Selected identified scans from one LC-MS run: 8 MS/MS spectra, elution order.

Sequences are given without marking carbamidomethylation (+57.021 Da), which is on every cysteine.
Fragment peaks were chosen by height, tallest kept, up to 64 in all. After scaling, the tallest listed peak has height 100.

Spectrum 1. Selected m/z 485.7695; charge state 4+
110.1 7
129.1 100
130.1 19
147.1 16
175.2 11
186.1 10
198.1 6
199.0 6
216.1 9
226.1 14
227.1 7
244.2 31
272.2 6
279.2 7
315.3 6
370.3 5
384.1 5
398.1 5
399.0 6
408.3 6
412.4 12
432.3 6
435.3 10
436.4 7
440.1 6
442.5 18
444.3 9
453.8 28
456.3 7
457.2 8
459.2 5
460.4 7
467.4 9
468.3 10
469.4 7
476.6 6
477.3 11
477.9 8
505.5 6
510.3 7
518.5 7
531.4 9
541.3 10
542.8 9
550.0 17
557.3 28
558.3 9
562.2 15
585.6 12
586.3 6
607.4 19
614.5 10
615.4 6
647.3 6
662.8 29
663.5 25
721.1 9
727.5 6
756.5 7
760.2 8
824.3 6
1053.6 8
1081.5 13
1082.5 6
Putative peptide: GKAGSSKPEASRPLTTGAPK (99%)
What each peak is:
* 129.1 = b3(2+) or y1-18
* 147.1 = y1
* 186.1 = b2
* 226.1 = y2-18
* 244.2 = y2
* 315.3 = y3
* 384.1 = b5-17
* 442.5 = y13(3+)
* 457.2 = b10(2+)
* 542.8 = b17(3+)
* 550.0 = y11(2+)
* 557.3 = y6-17
* 558.3 = y6-17 iso1
* 562.2 = y17(3+)
* 614.5 = y12(2+)
* 662.8 = y13(2+)
* 824.3 = b9-18

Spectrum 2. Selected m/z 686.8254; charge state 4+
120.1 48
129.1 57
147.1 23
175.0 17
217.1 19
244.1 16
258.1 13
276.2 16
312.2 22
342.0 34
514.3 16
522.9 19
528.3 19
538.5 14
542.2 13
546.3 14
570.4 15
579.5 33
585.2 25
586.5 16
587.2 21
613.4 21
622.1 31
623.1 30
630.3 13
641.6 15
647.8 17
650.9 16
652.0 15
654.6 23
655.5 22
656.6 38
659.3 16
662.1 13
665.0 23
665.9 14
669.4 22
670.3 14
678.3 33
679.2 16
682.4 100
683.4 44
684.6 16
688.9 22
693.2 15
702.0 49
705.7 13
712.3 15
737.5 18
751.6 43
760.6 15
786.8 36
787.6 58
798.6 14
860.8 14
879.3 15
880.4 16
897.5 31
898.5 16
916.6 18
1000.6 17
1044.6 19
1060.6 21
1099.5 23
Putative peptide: LSEKPARGGDSGSCVAFQNTPGSEHR (90%)
What each peak is:
* 120.1 = imm. F
* 175.0 = y1
* 312.2 = y2
* 342.0 = y6(2+)
* 528.3 = y4
* 585.2 = y5
* 622.1 = b13(2+)
* 682.4 = y6
* 683.4 = y6 iso1
* 702.0 = b14(2+)
* 751.6 = b15(2+)
* 786.8 = b16(2+)
* 860.8 = b17(2+)
* 880.4 = y8-17
* 897.5 = y8
* 898.5 = y8 iso1

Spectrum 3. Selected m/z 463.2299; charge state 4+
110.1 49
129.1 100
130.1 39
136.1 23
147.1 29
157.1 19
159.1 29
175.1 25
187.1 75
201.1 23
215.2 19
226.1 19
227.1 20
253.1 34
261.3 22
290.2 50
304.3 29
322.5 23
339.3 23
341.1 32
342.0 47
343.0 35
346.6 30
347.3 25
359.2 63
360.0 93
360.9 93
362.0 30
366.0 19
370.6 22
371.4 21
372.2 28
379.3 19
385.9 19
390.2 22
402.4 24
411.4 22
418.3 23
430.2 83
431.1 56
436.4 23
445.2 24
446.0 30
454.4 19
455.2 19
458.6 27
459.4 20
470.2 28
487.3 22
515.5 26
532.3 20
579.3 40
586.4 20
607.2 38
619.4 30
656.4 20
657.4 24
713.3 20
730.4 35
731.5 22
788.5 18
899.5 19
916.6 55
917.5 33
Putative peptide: GCHDHLTLSVSRPENK (99%)
What each peak is:
* 110.1 = imm. H
* 129.1 = y1-18
* 147.1 = y1
* 261.3 = y2
* 304.3 = b5(2+)
* 322.5 = y5(2+)
* 366.0 = y6(2+)
* 390.2 = y3
* 411.4 = b7(2+)
* 470.2 = b4
* 487.3 = y4
* 515.5 = y9(2+)
* 607.2 = b5
* 713.3 = y6-17
* 730.4 = y6
* 731.5 = y6 iso1
* 916.6 = y8
* 917.5 = y8 iso1

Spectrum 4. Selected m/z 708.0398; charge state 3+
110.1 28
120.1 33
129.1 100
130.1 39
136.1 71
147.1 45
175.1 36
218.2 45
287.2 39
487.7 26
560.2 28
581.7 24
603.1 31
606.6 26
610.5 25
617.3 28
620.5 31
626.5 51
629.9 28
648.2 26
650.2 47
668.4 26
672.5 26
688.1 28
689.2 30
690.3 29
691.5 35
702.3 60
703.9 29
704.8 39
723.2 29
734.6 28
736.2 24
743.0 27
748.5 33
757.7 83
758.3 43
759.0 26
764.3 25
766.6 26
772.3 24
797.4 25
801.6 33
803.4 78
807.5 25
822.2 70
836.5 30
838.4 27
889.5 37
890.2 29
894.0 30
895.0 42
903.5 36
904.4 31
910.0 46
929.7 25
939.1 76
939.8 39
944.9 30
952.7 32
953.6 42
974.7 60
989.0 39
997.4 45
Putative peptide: FRPLNESEVNRGDKYVAK (90%)
What each peak is:
* 120.1 = imm. F
* 129.1 = y1-18
* 136.1 = imm. Y
* 147.1 = y1
* 218.2 = y2
* 487.7 = b8(2+)
* 610.5 = b5-18
* 702.3 = precursor-18(3+)
* 723.2 = y6
* 758.3 = b13(2+)
* 822.2 = b14(2+)
* 903.5 = b15(2+)
* 910.0 = y16(2+)

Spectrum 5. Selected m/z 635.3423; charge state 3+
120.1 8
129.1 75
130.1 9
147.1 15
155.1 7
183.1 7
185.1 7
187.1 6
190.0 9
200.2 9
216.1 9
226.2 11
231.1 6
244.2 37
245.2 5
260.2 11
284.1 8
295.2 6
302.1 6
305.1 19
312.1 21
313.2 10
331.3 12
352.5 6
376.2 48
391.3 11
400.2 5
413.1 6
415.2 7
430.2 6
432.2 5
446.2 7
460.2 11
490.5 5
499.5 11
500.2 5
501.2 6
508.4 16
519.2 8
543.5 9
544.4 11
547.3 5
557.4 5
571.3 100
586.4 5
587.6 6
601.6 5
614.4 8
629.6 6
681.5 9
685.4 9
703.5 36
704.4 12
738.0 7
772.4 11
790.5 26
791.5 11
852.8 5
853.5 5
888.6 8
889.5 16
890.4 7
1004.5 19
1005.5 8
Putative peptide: KATEIAASKDVSPSQFPK (99%)
What each peak is:
* 120.1 = imm. F
* 129.1 = y1-18
* 147.1 = y1
* 183.1 = b2-17
* 200.2 = b2
* 216.1 = b4(2+)
* 226.2 = y2-18
* 244.2 = y2
* 260.2 = y4(2+)
* 284.1 = b3-17
* 391.3 = y3
* 430.2 = b4
* 499.5 = b10-18(2+) or b15-18(3+)
* 501.2 = y4-18
* 508.4 = b10(2+)
* 519.2 = y4
* 586.4 = a6
* 614.4 = b6
* 681.5 = y13(2+)
* 685.4 = b7
* 703.5 = y6
* 704.4 = y6 iso1
* 738.0 = y14(2+)
* 772.4 = b8 or y7-18
* 790.5 = y7
* 791.5 = y7 iso1
* 888.6 = y17(2+)
* 889.5 = y8
* 890.4 = y8 iso1
* 1004.5 = y9
* 1005.5 = y9 iso1

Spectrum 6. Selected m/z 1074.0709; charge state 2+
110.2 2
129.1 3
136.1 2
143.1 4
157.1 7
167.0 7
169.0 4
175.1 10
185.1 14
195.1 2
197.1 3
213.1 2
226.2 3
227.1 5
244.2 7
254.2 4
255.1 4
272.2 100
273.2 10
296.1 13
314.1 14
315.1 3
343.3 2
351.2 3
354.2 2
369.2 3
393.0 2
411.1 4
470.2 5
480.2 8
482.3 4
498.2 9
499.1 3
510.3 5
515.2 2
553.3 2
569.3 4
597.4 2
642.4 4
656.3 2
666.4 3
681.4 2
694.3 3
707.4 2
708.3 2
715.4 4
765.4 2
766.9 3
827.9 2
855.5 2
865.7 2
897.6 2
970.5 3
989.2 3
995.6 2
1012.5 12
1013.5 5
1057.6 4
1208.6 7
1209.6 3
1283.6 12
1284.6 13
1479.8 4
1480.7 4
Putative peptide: AVPSPSEPVPESGVVSIKDPR (99%)
What each peak is:
* 143.1 = a2
* 157.1 = y1-18
* 175.1 = y1
* 254.2 = y2-18
* 255.1 = y2-17
* 272.2 = y2
* 369.2 = y3-18
* 498.2 = y4-17
* 499.1 = y4-17 iso1
* 515.2 = y4
* 642.4 = y12(2+)
* 715.4 = y6
* 765.4 = b8
* 970.5 = y9
* 989.2 = y19(2+)
* 1057.6 = y10
* 1283.6 = y12
* 1479.8 = y14
* 1480.7 = y14 iso1

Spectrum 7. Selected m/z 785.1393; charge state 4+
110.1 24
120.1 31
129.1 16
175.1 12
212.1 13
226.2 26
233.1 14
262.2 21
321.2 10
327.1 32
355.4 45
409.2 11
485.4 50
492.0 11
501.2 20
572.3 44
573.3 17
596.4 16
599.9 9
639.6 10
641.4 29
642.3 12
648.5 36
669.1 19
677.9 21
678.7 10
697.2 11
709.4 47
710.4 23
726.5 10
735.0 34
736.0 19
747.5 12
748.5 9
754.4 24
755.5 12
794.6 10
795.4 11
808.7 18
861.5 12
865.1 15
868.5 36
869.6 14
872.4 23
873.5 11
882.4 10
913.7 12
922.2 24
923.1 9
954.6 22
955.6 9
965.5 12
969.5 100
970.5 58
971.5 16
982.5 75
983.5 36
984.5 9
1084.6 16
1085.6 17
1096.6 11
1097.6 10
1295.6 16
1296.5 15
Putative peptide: IRQNEINNPKFNFLNPNDPYHAYYR (99%)
What each peak is:
* 110.1 = imm. H
* 120.1 = imm. F
* 175.1 = y1
* 321.2 = y2-17 or b5(2+)
* 355.4 = y5(2+)
* 485.4 = y7(2+)
* 492.0 = b8(2+)
* 501.2 = y3
* 572.3 = y4
* 573.3 = y4 iso1
* 599.9 = y9(2+)
* 641.4 = b5
* 642.3 = b5 iso1
* 648.5 = y10(2+)
* 677.9 = b11(2+)
* 709.4 = y5
* 710.4 = y5 iso1
* 735.0 = b12(2+)
* 754.4 = b6
* 755.5 = b6 iso1
* 795.4 = y19(3+)
* 808.7 = b13(2+)
* 865.1 = b14(2+)
* 868.5 = b7
* 869.6 = b7 iso1
* 872.4 = y6
* 873.5 = y6 iso1
* 922.2 = b15(2+)
* 954.6 = a8
* 965.5 = b8-17
* 969.5 = y7
* 982.5 = b8
* 983.5 = b8 iso1
* 1084.6 = y8
* 1295.6 = y10
* 1296.5 = y10 iso1

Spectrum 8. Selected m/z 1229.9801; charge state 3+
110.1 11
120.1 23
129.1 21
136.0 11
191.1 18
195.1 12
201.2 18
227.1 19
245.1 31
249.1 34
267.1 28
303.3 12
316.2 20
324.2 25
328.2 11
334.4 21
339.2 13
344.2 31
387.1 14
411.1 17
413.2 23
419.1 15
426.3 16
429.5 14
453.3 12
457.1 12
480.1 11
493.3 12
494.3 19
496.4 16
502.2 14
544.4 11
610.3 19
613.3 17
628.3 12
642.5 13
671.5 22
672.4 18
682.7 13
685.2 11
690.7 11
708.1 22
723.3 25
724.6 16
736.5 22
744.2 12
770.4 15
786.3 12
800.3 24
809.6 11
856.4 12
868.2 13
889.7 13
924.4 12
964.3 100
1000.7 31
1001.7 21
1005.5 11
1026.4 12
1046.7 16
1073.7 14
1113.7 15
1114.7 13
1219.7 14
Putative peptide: EHPFVLQSVGGQTLTVFTESSSDKLSLEGIVVQR (90%)
What each peak is:
* 110.1 = imm. H
* 120.1 = imm. F
* 249.1 = b2-18
* 267.1 = b2
* 303.3 = y2
* 426.3 = b7(2+)
* 493.3 = b4-18
* 610.3 = b5
* 671.5 = y6
* 723.3 = b6
* 770.4 = y21(3+)
* 800.3 = y7
* 809.6 = y15(2+)
* 924.4 = y17(2+)
* 1000.7 = y9
* 1001.7 = y9 iso1
* 1113.7 = y10
* 1114.7 = y10 iso1

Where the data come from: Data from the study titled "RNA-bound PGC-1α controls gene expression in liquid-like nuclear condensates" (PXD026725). The material is from Mus musculus. The study asks how the C-terminal domain of the transcriptional coactivator PGC-1α binds RNA and assembles protein complexes in muscle cells. Recombinant His-tagged PGC-1α CTD was used to pull down interacting proteins from C2C12 myotube nuclear extracts, with or without RNase treatment, against no-bait controls; TMT proteomics was also performed. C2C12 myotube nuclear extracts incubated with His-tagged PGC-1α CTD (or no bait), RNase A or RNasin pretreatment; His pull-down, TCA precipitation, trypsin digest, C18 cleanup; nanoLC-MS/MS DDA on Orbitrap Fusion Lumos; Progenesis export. Proteolysis: trypsin. Fragment tolerance: 0.5 m/z.